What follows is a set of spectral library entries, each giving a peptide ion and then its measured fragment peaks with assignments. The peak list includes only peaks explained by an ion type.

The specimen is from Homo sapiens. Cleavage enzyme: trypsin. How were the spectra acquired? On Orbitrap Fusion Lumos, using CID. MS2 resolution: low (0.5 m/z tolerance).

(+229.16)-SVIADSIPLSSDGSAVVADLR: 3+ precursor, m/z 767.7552
288.20 82 y2
403.20 128 y3
474.29 147 y4
529.34 35 b3
573.36 207 y5
589.05 38 y12(2+)
606.95 43 b10(2+)
672.50 179 y6
684.94 115 y14-H2O(2+)
694.00 576 y14(2+)
715.49 51 b5
743.45 99 y7
784.55 104 b6-H2O
802.55 72 b6
806.48 169 b15-H2O(2+)
830.61 49 y8
856.12 30 b16-H2O(2+)
865.00 280 b16(2+)
887.61 105 y9 or a7
897.63 92 b7-H2O
914.54 253 b17(2+)
915.60 1000 b7
916.57 80 b7 M+1
950.06 140 b18(2+)
1002.60 85 y10
1064.18 47 b20(2+)
1089.65 93 y11
1125.72 45 b9
1176.68 55 y12
1386.78 157 y14
How sure: firm, 99%

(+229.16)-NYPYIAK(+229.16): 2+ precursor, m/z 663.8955
316.26 45 a1
344.26 264 b1
376.29 141 y1
447.40 236 y2
479.30 312 a2
507.34 511 b2
560.43 99 y3
561.31 44 y3 M+1
604.24 39 b3
654.70 99 precursor-H2O(2+)
723.51 78 y4
767.43 91 b4
820.57 1000 y5
821.61 43 y5 M+1
852.50 30 a5
880.54 140 b5
951.59 98 b6
983.62 209 y6
How sure: firm, 99%

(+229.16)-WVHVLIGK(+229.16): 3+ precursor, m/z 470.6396
326.69 339 b3(2+)
376.30 635 y1
433.03 1000 b5(2+)
489.38 197 b6(2+)
515.34 21 b2
517.89 38 b7(2+)
546.42 365 y3
547.40 28 y3 M+1
652.34 130 b3
653.37 14 b3 M+1
659.50 237 y4
660.43 27 y4 M+1
751.48 42 b4
758.59 18 y5
How sure: firm, 99%

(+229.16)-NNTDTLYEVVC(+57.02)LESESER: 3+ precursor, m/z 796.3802
304.15 71 y2
391.25 334 y3
444.74 61 b6(2+)
502.28 141 y4-H2O
505.25 87 y8(2+)
520.25 295 y4
526.28 181 b7(2+)
554.75 71 y9(2+)
589.27 106 y5-H2O
590.82 531 b8(2+)
607.32 693 y5
640.41 1000 b9(2+)
689.91 841 b10(2+)
718.39 133 y6-H2O
736.33 438 y6
741.51 49 y12-H2O(2+)
758.31 58 b5-NH3
769.98 304 b11(2+)
826.47 331 b12(2+)
831.42 53 y7-H2O
849.44 189 y7
888.49 335 b6
891.03 738 b13(2+)
925.48 99 b14-H2O(2+)
934.42 294 b14(2+)
989.96 145 b15-H2O(2+)
991.47 112 y8-H2O
998.86 71 b15(2+)
1009.49 553 y8
1042.54 251 b16(2+)
1051.52 149 b7
1090.54 54 y9-H2O
1098.10 78 b17-H2O(2+)
1107.09 58 b17(2+)
1108.50 199 y9
1180.66 264 b8
1279.65 283 b9
1378.71 509 b10
1379.73 70 b10 M+1
1538.70 49 b11
How sure: firm, 99%

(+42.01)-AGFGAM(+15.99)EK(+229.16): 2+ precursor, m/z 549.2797
290.20 69 a3
318.12 133 b3
375.18 208 b4
376.30 464 y1
377.23 61 y1 M+1
390.72 60 y5(2+)
446.20 253 b5
464.27 232 y6(2+)
492.77 1000 y7(2+)
505.39 295 y2
506.51 34 y2 M+1
540.33 718 precursor-H2O(2+)
593.23 144 b6
652.35 288 y3
722.31 217 b7
780.40 371 y5
How sure: firm, 99%